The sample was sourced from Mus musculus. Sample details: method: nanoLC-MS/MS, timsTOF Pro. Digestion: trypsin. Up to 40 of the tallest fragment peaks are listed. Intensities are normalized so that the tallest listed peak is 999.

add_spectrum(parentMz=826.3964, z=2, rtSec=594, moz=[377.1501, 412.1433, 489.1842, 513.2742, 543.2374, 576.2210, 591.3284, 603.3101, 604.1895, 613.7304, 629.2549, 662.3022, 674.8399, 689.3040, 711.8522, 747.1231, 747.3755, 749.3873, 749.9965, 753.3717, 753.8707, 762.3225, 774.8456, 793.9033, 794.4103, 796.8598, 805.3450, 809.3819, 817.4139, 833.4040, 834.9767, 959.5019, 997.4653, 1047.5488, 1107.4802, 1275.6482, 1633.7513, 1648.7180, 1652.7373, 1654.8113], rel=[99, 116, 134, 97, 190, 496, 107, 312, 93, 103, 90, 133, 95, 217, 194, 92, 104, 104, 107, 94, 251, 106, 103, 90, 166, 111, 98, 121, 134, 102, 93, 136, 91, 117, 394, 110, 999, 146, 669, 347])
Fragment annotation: nothing assigned
Peptide call: no reliable match
Neutral mass: 1650.778 Da